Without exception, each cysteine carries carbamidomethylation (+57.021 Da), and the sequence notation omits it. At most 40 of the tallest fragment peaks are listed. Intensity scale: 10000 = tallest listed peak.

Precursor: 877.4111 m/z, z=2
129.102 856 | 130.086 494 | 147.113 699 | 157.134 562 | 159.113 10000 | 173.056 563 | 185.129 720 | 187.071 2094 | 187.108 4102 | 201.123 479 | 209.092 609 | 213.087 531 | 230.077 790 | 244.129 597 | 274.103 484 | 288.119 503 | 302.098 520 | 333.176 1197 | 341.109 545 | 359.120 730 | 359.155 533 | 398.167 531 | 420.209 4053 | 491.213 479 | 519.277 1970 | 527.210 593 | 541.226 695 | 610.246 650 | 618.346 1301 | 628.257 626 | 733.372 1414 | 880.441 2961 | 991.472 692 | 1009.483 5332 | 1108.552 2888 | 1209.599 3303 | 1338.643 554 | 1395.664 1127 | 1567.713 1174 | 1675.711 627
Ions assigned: 147.113: y1, 333.176: y3, 420.209: y4, 519.277: y5, 618.346: y6, 733.372: y7, 880.441: y8, 1009.483: y9, 1108.552: y10, 1209.599: y11, 1338.643: y12, 1395.664: y13, 1567.713: y15, 187.108: b2, 244.129: b3, 359.155: b4, 129.102: y1-H2O, 130.086: y1-NH3, 991.472: y9-H2O, 398.167: b5-H2O, 527.210: b6-H2O, 628.257: b7-H2O, 159.113: a2, 173.056: int. GD, 187.071: int. GE, 201.123: int. TV, 230.077: int. GDG, 274.103: int. SGE, 288.119: int. GET, 302.098: int. DGE, 359.120: int. GDGE, 491.213: int. VEFD
Call: SVGDGETVEFDVVSGEK (0.99)
Elemental formula: C74H116N18O31
Calculated monoisotopic mass: 1752.8054 Da
Mass error: +1.3 ppm
Cleavages seen: 14 of 16
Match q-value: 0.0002
Measured neutral mass: 1752.808 Da
Stretches of unproven order: S1-V2, G15-E16

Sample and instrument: Peptides were generated by digestion with trypsin. The spectra were recorded on Q Exactive.